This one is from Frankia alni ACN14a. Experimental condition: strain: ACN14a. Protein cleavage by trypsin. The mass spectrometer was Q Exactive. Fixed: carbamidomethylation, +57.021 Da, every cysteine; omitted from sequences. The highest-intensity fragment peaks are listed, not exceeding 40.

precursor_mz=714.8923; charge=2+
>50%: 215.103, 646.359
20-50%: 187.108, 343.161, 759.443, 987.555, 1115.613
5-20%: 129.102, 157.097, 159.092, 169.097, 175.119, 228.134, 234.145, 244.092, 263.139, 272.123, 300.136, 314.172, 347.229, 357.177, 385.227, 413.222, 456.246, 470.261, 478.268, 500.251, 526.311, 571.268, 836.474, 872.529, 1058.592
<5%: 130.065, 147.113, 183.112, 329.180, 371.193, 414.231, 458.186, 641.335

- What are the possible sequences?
  VDVGADLLPAMISK
Chance of being right: 0.99

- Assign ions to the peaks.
  147.113  y1
234.145  y2
347.229  y3
478.268  y4
646.359  y6
759.443  y7
872.529  y8
987.555  y9
1058.592  y10
1115.613  y11
215.103  b2
314.172  b3
371.193  b4
129.102  y1-H2O
187.108  a2
157.097  VG internal
169.097  PA internal
228.134  VGA internal
244.092  GAD internal
272.123  DVG internal
300.136  PAM internal
343.161  DVGA internal
357.177  GADL internal
413.222  LPAM internal
500.251  PAMIS internal

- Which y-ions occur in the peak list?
  y1, y2, y3, y4, y6, y7, y8, y9, y10 and y11.